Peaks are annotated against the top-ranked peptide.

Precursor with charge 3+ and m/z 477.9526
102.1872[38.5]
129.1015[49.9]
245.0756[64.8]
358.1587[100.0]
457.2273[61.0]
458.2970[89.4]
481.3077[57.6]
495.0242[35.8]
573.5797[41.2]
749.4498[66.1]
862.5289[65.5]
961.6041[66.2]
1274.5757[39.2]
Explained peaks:
* 458.2970 = y4
* 749.4498 = y6 +YK
* 862.5289 = y7 +L
* 961.6041 = y8 +V
* 481.3077 = y8(2+)
* 358.1587 = b3 +IDE
* 129.1015 = y1-H2O
* 245.0756 = internal DE
* 457.2273 = internal DEIV
Top hit: IDEIVLYKPLTK (good, 90%)
Elemental formula: C68H114N14O19
Monoisotopic mass: 1430.8385 Da
Precursor error: -1.7 ppm
Cleavages seen: 5 of 11
Source protein: Chaperone protein ClpB (clpB, A0A4P9C3N4)
Protein positions: 767-778
Protein's organism: Eubacterium maltosivorans
Measured neutral mass: 1430.836 Da
Order not shown by the fragments: I1-E3, Y7-K8, P9-K12

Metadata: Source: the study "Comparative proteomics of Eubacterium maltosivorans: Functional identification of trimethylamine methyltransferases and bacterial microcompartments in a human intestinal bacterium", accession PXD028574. Organism: Eubacterium maltosivorans. Cell pellets were sonicated, reduced (DTT), denatured (urea), alkylated (acrylamide), cleaned up by PAC on speedbeads, trypsin-digested overnight; peptides analysed by nanoLC-MS/MS on an Orbitrap Exploris 480. Sample conditions: material: cells; medium: basal medium with 2.5 g/L peptone and 2.5 g/L yeast extract; time: late exponential phase. The protease used was trypsin. Instrument: Orbitrap Exploris 480, HCD.